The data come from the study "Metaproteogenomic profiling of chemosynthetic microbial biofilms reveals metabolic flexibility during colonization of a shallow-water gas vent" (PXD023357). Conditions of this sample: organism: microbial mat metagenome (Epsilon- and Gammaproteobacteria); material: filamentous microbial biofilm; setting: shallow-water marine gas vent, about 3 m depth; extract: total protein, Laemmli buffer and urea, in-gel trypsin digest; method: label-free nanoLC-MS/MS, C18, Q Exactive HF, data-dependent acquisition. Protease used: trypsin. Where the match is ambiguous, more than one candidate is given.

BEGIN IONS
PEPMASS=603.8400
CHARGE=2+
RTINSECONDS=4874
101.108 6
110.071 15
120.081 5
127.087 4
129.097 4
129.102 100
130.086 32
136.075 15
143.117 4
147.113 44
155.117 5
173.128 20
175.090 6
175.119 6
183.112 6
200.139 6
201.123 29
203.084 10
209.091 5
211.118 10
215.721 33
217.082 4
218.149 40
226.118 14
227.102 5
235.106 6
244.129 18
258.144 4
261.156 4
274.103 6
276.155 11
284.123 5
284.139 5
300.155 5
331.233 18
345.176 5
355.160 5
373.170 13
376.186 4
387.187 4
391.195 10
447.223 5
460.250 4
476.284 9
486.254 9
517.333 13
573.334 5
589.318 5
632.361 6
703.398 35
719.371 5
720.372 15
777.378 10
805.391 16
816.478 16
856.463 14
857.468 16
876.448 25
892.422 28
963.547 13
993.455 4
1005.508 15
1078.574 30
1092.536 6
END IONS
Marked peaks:
a1	101.11
imm F	120.08
y1-H2O	129.10
y1-NH3	130.09
y1	147.11
y2-H2O	200.14
y2-NH3	201.12
y2	218.15
b2-H2O	226.12
b2-NH3	227.10
b2	244.13
internal ADS	274.10
internal IAD	300.16
y3	331.23
internal ADSV	373.17
internal DFI	376.19
internal IADS	387.19
b3	391.20
internal DFIA	447.22
y5	517.33
y6	632.36
y7	703.40
b7	777.38
y8	816.48
b8	876.45
y9	963.55
y10	1078.57
Rank 1: KDFIADSVIAK (confidence 0.99)
Monoisotopic mass: 1205.6656 Da | Explained intensity: 60% | Bonds covered: 10 of 10 | Precursor neutral mass: 1205.665 Da | Order not shown by the fragments: none